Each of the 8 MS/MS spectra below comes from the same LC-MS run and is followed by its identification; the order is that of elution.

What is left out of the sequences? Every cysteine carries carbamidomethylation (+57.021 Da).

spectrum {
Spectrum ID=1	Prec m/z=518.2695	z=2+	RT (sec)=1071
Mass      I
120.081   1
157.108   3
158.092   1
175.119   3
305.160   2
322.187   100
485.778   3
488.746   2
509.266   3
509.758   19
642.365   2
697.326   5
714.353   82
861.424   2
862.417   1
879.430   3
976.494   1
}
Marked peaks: 175.119 -> y1 +R | 322.187 -> y2 +F | 879.430 -> y7 | 714.353 -> b6 | 861.424 -> b7 +F | 157.108 -> y1-H2O | 158.092 -> y1-NH3 | 305.160 -> y2-NH3 | 697.326 -> b6-NH3 | 509.266 -> precursor-H2O++ | 509.758 -> precursor-NH3++ | 120.081 -> Imm-F
Matches:
  RQISNDFR: 0.90
Modifications: none
Intensity explained: 96%

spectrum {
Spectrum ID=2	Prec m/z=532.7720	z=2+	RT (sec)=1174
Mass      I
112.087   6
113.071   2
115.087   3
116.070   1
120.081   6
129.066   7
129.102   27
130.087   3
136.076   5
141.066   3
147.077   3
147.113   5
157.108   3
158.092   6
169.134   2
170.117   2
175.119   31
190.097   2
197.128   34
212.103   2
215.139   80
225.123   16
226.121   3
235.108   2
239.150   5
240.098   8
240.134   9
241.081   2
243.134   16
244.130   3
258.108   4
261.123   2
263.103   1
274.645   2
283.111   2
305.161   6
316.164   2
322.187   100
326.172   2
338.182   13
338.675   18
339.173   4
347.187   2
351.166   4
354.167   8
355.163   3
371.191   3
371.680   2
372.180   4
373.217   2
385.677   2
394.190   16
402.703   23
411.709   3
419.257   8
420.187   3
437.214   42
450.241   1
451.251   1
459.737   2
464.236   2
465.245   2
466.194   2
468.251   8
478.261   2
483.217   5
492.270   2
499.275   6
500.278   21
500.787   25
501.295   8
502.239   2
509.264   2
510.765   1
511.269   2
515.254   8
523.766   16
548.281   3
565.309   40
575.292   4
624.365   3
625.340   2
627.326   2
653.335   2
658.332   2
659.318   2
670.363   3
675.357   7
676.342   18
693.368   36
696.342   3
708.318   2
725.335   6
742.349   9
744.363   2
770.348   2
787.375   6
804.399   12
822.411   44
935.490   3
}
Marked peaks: 175.119 -> y1 +R | 322.187 -> y2 +F | 437.214 -> y3 +D | 565.309 -> y4 +K | 693.368 -> y5 +Q | 347.187 -> y5++ | 822.411 -> y6 +E | 411.709 -> y6++ | 935.490 -> y7 +L | 468.251 -> y7++ | 243.134 -> b2 +EL | 372.180 -> b3 +E | 157.108 -> y1-H2O | 158.092 -> y1-NH3 | 305.161 -> y2-NH3 | 420.187 -> y3-NH3 | 548.281 -> y4-NH3 | 274.645 -> y4-NH3++ | 675.357 -> y5-H2O | 676.342 -> y5-NH3 | 338.182 -> y5-H2O++ | 338.675 -> y5-NH3++ | 804.399 -> y6-H2O | 402.703 -> y6-H2O++ | 459.737 -> y7-NH3++ | 225.123 -> b2-H2O | 354.167 -> b3-H2O | 215.139 -> a2 | 523.766 -> precursor-H2O++ | 235.108 -> internal DF-CO | 240.098 -> internal EQ-H2O | 244.130 -> internal KD | 258.108 -> internal EQ | 263.103 -> internal DF | 371.191 -> internal LEQ | 112.087 -> Imm-R-NH3 | 120.081 -> Imm-F
Matches:
  ELEQKDFR: 0.99
Modifications: none
Intensity explained: 66%

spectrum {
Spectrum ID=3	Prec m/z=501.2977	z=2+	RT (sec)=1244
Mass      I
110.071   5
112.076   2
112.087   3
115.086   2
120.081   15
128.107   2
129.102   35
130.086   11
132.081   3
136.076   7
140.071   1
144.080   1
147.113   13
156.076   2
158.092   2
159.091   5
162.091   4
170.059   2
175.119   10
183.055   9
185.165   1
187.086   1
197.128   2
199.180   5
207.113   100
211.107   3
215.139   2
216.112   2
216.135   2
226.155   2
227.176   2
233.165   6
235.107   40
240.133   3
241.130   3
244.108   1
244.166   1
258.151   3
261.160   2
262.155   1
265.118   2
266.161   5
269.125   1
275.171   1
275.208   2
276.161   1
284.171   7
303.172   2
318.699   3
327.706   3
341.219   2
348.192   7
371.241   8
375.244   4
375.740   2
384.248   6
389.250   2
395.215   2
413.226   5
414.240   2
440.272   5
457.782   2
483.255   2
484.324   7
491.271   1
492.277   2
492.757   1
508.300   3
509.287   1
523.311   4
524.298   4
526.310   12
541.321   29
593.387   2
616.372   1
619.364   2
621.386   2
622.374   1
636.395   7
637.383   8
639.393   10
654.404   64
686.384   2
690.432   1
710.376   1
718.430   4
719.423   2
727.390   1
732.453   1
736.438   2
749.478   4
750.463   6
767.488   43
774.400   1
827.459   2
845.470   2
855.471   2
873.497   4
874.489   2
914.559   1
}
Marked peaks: 147.113 -> y1 +K | 284.171 -> y2 +H | 440.272 -> y3 +R | 541.321 -> y4 +T | 654.404 -> y5 +L | 327.706 -> y5++ | 767.488 -> y6 +I | 384.248 -> y6++ | 914.559 -> y7 +F | 457.782 -> y7++ | 235.107 -> b2 +SF | 348.192 -> b3 +I | 718.430 -> b6 +LTR | 129.102 -> y1-H2O | 130.086 -> y1-NH3 | 266.161 -> y2-H2O | 523.311 -> y4-H2O | 524.298 -> y4-NH3 | 262.155 -> y4-H2O++ | 636.395 -> y5-H2O | 637.383 -> y5-NH3 | 318.699 -> y5-H2O++ | 749.478 -> y6-H2O | 750.463 -> y6-NH3 | 375.244 -> y6-H2O++ | 207.113 -> a2 | 690.432 -> a6 | 197.128 -> internal LT-H2O | 199.180 -> internal IL-CO | 215.139 -> internal LT | 227.176 -> internal IL | 233.165 -> internal FI-CO | 261.160 -> internal FI | 371.241 -> internal LTR | 395.215 -> internal TRH | 484.324 -> internal ILTR | 508.300 -> internal LTRH | 110.071 -> Imm-H | 112.087 -> Imm-R-NH3 | 120.081 -> Imm-F
Matches:
  SFILTRHK: 0.99
Modifications: none
Intensity explained: 76%

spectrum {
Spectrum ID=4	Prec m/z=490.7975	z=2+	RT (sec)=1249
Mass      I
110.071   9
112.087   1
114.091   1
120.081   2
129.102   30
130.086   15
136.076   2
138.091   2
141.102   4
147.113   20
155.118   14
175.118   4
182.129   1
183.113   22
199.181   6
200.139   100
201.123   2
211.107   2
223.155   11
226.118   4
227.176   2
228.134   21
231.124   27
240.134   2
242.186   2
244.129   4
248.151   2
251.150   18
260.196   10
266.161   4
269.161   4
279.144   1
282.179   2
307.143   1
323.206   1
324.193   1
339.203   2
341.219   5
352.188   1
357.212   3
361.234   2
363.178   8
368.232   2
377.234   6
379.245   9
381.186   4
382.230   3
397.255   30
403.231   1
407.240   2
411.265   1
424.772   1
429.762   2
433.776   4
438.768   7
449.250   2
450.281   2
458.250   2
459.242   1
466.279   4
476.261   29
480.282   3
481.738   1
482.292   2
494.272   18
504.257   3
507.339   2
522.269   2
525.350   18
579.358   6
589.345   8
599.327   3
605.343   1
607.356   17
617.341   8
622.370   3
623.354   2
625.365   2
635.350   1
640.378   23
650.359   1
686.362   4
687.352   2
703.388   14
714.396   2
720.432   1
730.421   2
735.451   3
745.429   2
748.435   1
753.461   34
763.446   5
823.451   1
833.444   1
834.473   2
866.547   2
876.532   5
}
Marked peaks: 147.113 -> y1 +K | 260.196 -> y2 +I | 397.255 -> y3 +H | 525.350 -> y4 +K | 640.378 -> y5 +D | 753.461 -> y6 +L | 377.234 -> y6++ | 866.547 -> y7 +L | 433.776 -> y7++ | 228.134 -> b2 +NL | 341.219 -> b3 +L | 129.102 -> y1-H2O | 130.086 -> y1-NH3 | 242.186 -> y2-H2O | 379.245 -> y3-H2O | 507.339 -> y4-H2O | 622.370 -> y5-H2O | 623.354 -> y5-NH3 | 735.451 -> y6-H2O | 368.232 -> y6-H2O++ | 424.772 -> y7-H2O++ | 211.107 -> b2-NH3 | 323.206 -> b3-H2O | 324.193 -> b3-NH3 | 703.388 -> b6-H2O | 200.139 -> a2 | 199.181 -> internal LL-CO | 223.155 -> internal HI-CO | 227.176 -> internal LL | 244.129 -> internal DK | 251.150 -> internal HI | 266.161 -> internal KH | 357.212 -> internal LDK | 381.186 -> internal DKH | 494.272 -> internal LDKH | 110.071 -> Imm-H
Matches:
  NLLDKHIK: 0.99
Modifications: none
Intensity explained: 63%

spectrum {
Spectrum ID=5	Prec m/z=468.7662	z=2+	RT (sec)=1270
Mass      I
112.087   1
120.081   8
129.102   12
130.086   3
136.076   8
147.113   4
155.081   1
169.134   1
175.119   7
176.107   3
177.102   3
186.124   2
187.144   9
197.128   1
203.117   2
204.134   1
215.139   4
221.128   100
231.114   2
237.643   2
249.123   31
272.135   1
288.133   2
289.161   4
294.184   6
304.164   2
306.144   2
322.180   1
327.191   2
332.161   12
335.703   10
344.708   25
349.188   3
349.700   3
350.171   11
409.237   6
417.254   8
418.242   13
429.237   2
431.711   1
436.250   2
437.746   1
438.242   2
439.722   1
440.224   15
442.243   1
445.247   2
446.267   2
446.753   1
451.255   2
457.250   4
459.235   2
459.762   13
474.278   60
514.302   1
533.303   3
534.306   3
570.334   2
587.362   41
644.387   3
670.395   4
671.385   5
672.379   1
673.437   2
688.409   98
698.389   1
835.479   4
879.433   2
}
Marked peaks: 175.119 -> y1 +R | 289.161 -> y2 +N | 417.254 -> y3 +K | 474.278 -> y4 +G | 237.643 -> y4++ | 587.362 -> y5 +L | 294.184 -> y5++ | 688.409 -> y6 +T | 344.708 -> y6++ | 835.479 -> y7 +F | 418.242 -> y7++ | 249.123 -> b2 +TF | 350.171 -> b3 +T | 272.135 -> y2-NH3 | 457.250 -> y4-NH3 | 570.334 -> y5-NH3 | 670.395 -> y6-H2O | 671.385 -> y6-NH3 | 335.703 -> y6-H2O++ | 409.237 -> y7-H2O++ | 231.114 -> b2-H2O | 332.161 -> b3-H2O | 445.247 -> b4-H2O | 221.128 -> a2 | 459.762 -> precursor-H2O++ | 186.124 -> internal GK | 187.144 -> internal TL-CO | 197.128 -> internal TL-H2O | 215.139 -> internal TL | 112.087 -> Imm-R-NH3 | 120.081 -> Imm-F
Matches:
  TFTLGKNR: 0.99
Modifications: none
Intensity explained: 83%

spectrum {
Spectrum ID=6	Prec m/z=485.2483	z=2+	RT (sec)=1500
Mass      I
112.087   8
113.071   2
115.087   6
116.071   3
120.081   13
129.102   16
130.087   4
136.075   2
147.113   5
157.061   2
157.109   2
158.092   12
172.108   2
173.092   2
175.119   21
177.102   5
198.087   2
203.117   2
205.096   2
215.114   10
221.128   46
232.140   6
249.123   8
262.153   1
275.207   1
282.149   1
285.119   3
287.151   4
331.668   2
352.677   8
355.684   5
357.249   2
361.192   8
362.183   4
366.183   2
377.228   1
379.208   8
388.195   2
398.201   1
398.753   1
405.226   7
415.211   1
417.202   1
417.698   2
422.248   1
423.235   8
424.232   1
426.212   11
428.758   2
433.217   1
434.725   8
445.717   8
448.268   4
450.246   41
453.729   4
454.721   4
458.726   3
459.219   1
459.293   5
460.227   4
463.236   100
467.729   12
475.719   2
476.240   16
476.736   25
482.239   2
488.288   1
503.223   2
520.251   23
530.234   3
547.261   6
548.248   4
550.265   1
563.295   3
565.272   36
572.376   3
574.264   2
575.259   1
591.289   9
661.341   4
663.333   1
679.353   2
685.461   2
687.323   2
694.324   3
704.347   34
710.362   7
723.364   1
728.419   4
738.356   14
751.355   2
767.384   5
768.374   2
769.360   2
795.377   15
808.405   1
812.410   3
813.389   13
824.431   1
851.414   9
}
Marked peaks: 175.119 -> y1 +R | 232.140 -> y2 +G | 379.208 -> y3 +F | 450.246 -> y4 +A | 565.272 -> y5 +D | 361.192 -> y6++ +R | 434.725 -> y7++ +F | 249.123 -> b2 +TF | 405.226 -> b3 +R | 520.251 -> b4 +D | 591.289 -> b5 +A | 738.356 -> b6 +F | 795.377 -> b7 +G | 157.109 -> y1-H2O | 158.092 -> y1-NH3 | 215.114 -> y2-NH3 | 362.183 -> y3-NH3 | 433.217 -> y4-NH3 | 547.261 -> y5-H2O | 548.248 -> y5-NH3 | 704.347 -> y6-NH3 | 352.677 -> y6-NH3++ | 851.414 -> y7-NH3 | 426.212 -> y7-NH3++ | 388.195 -> b3-NH3 | 503.223 -> b4-NH3 | 574.264 -> b5-NH3 | 221.128 -> a2 | 377.228 -> a3 | 563.295 -> a5 | 710.362 -> a6 | 767.384 -> a7 | 476.240 -> precursor-H2O++ | 476.736 -> precursor-NH3++ | 177.102 -> internal FG-CO | 205.096 -> internal FG | 112.087 -> Imm-R-NH3 | 120.081 -> Imm-F
Matches:
  TFRDAFGR: 0.99
Modifications: none
Intensity explained: 60%

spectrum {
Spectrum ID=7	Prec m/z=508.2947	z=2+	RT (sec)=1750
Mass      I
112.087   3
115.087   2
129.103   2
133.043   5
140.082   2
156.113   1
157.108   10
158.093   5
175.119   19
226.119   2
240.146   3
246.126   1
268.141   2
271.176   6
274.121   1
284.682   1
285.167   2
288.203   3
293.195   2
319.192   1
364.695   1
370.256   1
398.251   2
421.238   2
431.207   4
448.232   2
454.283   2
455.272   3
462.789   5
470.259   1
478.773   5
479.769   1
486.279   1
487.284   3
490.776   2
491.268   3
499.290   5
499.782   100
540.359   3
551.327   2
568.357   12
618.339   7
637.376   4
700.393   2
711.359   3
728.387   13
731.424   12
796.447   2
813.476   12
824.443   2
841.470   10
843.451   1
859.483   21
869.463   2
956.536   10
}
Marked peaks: 175.119 -> y1 +R | 288.203 -> y2 +L | 448.232 -> y3 +C | 618.339 -> y5 +GL | 731.424 -> y6 +L | 859.483 -> y7 +Q | 285.167 -> b2 +RQ | 398.251 -> b3 +L | 455.272 -> b4 +G | 568.357 -> b5 +L | 284.682 -> b5++ | 728.387 -> b6 +C | 364.695 -> b6++ | 841.470 -> b7 +L | 421.238 -> b7++ | 157.108 -> y1-H2O | 158.093 -> y1-NH3 | 271.176 -> y2-NH3 | 431.207 -> y3-NH3 | 268.141 -> b2-NH3 | 551.327 -> b5-NH3 | 711.359 -> b6-NH3 | 824.443 -> b7-NH3 | 370.256 -> a3 | 540.359 -> a5 | 700.393 -> a6 | 813.476 -> a7 | 499.290 -> precursor-H2O++ | 499.782 -> precursor-NH3++ | 246.126 -> internal LC-CO | 274.121 -> internal LC | 112.087 -> Imm-R-NH3 | 133.043 -> Imm-C(cam)
Matches:
  RQLGLCLR: 0.99
Modifications: only the fixed ones
Intensity explained: 82%

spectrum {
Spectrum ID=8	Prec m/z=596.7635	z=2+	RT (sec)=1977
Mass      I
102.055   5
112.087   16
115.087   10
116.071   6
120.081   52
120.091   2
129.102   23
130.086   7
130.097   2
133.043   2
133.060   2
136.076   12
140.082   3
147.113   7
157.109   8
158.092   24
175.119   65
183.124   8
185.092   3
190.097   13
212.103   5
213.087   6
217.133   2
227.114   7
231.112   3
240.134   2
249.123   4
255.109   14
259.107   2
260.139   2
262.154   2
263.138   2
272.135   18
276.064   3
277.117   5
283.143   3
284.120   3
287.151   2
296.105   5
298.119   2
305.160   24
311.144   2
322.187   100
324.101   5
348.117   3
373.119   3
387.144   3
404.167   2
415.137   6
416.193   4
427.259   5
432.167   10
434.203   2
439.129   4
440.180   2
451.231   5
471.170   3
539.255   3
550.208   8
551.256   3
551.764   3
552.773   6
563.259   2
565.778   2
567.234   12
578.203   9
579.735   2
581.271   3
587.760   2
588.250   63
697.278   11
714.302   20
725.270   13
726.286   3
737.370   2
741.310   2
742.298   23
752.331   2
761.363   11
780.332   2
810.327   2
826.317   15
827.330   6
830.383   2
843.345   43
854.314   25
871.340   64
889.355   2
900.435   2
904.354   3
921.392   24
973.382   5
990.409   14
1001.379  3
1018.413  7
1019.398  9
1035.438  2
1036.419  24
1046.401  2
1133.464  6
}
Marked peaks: 175.119 -> y1 +R | 322.187 -> y2 +F | 451.231 -> y3 +E | 761.363 -> y5 +YF | 921.392 -> y6 +C | 1036.419 -> y7 +D | 272.135 -> b2 +RD | 432.167 -> b3 +C | 298.119 -> b4++ +Y | 742.298 -> b5 +F | 871.340 -> b6 +E | 1018.413 -> b7 +F | 157.109 -> y1-H2O | 158.092 -> y1-NH3 | 305.160 -> y2-NH3 | 434.203 -> y3-NH3 | 581.271 -> y4-NH3 | 1019.398 -> y7-NH3 | 255.109 -> b2-NH3 | 415.137 -> b3-NH3 | 578.203 -> b4-NH3 | 725.270 -> b5-NH3 | 854.314 -> b6-NH3 | 1001.379 -> b7-NH3 | 404.167 -> a3 | 714.302 -> a5 | 843.345 -> a6 | 990.409 -> a7 | 587.760 -> precursor-H2O++ | 588.250 -> precursor-NH3++ | 249.123 -> internal FE-CO | 259.107 -> internal FE-H2O | 276.064 -> internal DC | 277.117 -> internal FE | 296.105 -> internal CY-CO | 324.101 -> internal CY | 439.129 -> internal DCY | 440.180 -> internal YFE | 471.170 -> internal CYF | 102.055 -> Imm-E | 112.087 -> Imm-R-NH3 | 120.081 -> Imm-F | 133.043 -> Imm-C(cam) | 136.076 -> Imm-Y
Matches:
  RDCYFEFR: 0.99
Modifications: only the fixed ones
Intensity explained: 75%

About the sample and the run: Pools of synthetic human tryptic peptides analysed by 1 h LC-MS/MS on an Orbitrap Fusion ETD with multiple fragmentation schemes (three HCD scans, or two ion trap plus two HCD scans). Sample details: run type: standard. Fragmentation method: HCD. Source: synthetic peptides.